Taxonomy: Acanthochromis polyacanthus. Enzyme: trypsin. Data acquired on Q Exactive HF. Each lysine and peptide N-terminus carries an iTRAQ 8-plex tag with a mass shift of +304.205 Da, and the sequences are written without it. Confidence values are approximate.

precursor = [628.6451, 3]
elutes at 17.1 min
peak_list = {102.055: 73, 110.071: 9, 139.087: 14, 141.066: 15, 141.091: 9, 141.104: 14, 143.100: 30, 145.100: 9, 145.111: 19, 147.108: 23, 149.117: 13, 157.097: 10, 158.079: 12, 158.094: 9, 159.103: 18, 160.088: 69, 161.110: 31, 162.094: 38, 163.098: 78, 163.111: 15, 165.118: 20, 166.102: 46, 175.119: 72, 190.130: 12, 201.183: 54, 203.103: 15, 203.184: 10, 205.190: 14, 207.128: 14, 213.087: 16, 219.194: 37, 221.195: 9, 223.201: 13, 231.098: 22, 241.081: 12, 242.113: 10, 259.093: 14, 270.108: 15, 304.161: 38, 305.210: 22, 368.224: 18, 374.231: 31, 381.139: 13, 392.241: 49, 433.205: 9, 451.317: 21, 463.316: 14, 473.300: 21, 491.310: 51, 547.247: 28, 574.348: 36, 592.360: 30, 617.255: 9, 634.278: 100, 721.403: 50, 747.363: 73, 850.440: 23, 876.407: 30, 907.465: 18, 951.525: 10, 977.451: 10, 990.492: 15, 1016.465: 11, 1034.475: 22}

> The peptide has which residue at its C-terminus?
Arginine (R)

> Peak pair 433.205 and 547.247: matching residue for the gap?
The gap comes to 114.042. The residue that fits is asparagine (N), residue mass 114.043.

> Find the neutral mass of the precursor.
With 1.00728 as the proton mass, (m/z − 1.00728) × 3 = 1882.913 Da.

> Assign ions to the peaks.
634.278 = y5, 747.363 = y6, 102.055 = imm E, 175.119 = y1, 491.310 = b2, 721.403 = b4, 392.241 = b1, 304.161 = y2, 574.348 = b3-H2O, 592.360 = b3, 876.407 = y7, 547.247 = y4, 850.440 = b5, 1034.475 = y9, 305.210 = cleaved tag, 231.098 = int TE, 473.300 = b2-H2O, 907.465 = b6, 213.087 = int TE-H2O, 203.103 = int TE-CO, 259.093 = int EQ(+0.98), 463.316 = a2, 241.081 = int EQ(+0.98)-H2O, 1016.465 = y9-H2O, 977.451 = y8, 433.205 = y3, 158.094 = y1-NH3, 617.255 = y5-NH3

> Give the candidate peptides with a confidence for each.
SVTEQ(+0.98)GTELSNEER [98%]

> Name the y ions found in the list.
y1, y2, y3, y4, y5, y6, y7, y8 and y9.